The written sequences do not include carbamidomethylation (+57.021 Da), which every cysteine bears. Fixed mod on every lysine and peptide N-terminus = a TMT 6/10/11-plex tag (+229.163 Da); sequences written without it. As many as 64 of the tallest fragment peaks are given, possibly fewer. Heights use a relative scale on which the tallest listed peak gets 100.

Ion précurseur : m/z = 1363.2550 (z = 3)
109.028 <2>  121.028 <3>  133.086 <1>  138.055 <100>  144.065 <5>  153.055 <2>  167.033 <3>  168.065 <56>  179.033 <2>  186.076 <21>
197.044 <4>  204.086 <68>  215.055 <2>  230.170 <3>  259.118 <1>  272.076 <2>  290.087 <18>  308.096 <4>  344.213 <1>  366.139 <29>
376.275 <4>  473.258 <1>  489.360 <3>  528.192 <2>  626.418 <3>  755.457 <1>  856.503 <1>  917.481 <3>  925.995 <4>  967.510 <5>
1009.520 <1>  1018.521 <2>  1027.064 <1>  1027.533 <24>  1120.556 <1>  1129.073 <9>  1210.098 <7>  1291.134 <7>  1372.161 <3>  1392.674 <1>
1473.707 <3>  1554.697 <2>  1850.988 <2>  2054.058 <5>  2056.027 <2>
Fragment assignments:
m/z 376.275: y1
m/z 489.360: y2
m/z 626.418: y3
m/z 755.457: y4
m/z 856.503: y5
m/z 344.213: b1
m/z 473.258: b2
m/z 138.055: HexNAc fragment
m/z 144.065: HexNAc fragment
m/z 168.065: HexNAc-2H2O
m/z 186.076: HexNAc-H2O
m/z 204.086: HexNAc
m/z 290.087: NeuGc-H2O
m/z 308.096: NeuGc
m/z 366.139: HexHexNAc
m/z 528.192: Hex2HexNAc
m/z 925.995: Y0^2
m/z 1027.533: Y1^2
m/z 1129.073: Y2^2
m/z 1210.098: Y3^2
m/z 1291.134: Y4^2
m/z 1372.161: Y5^2
m/z 1850.988: Y0
m/z 2054.058: Y1
m/z 230.170: intact tag
Suggested sequence: NENFN(+2236.76)FTEHLK, probability 90%
Modifications: an N-glycan of composition HexNAc4Hex5NeuGc2 on N5
Molecular formula: C162[13C]8H265N25[15N]2O87
Monoisotopic mass: 4086.7351 Da
Explained intensity: 90%
Cleavages seen: 7 of 10
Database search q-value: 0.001
From protein: Haptoglobin (HP, Q2TBU0)
Position in protein: 282-292
Neutral mass: 4086.743 Da
Residues the ladder does not order: N3-F6

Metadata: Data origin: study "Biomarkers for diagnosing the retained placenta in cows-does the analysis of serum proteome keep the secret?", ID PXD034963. The sample analysed here came from Bos taurus. Experimental condition: material: serum; time: 12-24 h after calving; mixed groups: retained placenta and physiologic puerperium samples plus pooled internal standard. Digestion of the proteins employed trypsin. The mass spectrometer was Q Exactive.